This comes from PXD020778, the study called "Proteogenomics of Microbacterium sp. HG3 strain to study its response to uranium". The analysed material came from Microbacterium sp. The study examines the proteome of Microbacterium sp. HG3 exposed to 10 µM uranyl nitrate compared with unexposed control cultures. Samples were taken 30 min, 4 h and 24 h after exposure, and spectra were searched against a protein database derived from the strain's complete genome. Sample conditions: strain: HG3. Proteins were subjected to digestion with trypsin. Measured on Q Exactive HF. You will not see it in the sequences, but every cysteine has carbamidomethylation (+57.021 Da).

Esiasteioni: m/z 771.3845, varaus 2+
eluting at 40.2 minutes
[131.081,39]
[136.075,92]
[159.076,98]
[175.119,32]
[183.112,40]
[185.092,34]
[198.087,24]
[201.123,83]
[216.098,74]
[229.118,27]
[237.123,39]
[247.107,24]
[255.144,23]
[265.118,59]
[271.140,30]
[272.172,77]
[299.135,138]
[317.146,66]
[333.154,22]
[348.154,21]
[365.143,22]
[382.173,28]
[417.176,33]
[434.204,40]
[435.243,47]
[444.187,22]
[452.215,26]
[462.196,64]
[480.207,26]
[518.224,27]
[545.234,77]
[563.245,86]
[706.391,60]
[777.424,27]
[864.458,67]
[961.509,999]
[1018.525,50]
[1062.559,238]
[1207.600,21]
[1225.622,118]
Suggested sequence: TGGTYTPSAGTIYPR (confident)
Chemical formula: C68H104N18O23; Calculated monoisotopic mass: 1540.7522 Da; Error: +1.5 ppm; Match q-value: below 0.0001; Neutral mass: 1540.754 Da; Order taken from the database: T1-G2, G10-Y13
Ions assigned: 175.119 y1 | 272.172 y2 | 706.391 y6 | 777.424 y7 | 864.458 y8 | 961.509 y9 | 1062.559 y10 | 1225.622 y11 | 159.076 b2 | 216.098 b3 | 317.146 b4 | 480.207 b5 | 255.144 y2-NH3 | 1207.600 y11-H2O | 198.087 b3-H2O | 299.135 b4-H2O | 462.196 b5-H2O | 563.245 b6-H2O | 131.081 a2 | 452.215 a5 | 185.092 int. PS | 237.123 int. TY-CO | 247.107 int. TY-H2O | 265.118 int. TY | 136.075 imm Y